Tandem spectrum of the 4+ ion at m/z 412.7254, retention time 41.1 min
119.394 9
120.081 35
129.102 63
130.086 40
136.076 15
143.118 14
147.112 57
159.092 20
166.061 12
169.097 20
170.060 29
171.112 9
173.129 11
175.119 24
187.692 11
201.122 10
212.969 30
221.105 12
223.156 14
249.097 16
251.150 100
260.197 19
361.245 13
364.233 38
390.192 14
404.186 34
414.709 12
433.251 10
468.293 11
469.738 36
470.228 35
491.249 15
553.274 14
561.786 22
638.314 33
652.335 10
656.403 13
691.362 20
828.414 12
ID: LHISQLQHENSTLK
P(correct): 99%
Bonds covered: 7 of 13; Neutral mass: 1646.872 Da; Order not shown by the fragments: L1-H2, S4-Q7, E9-S11
Peak labels: 129.102 = y1-H2O; 130.086 = y1-NH3; 147.112 = y1; 173.129 = internal IS-CO; 201.122 = internal IS; 223.156 = a2; 251.150 = b2; 260.197 = y2; 361.245 = y3; 364.233 = b3; 414.709 = y7(2+); 433.251 = b4-H2O; 469.738 = y8-H2O(2+); 470.228 = y8-NH3(2+); 691.362 = y6; 828.414 = y7

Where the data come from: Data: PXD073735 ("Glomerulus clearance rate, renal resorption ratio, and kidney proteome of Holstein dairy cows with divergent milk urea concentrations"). Sample: Bos taurus. Conditions of this sample: strain: German Holstein; material: kidney cortex and medulla; medium: total mixed ration, 15% crude protein. The digestion used trypsin. Acquisition instrument: Q Exactive HF.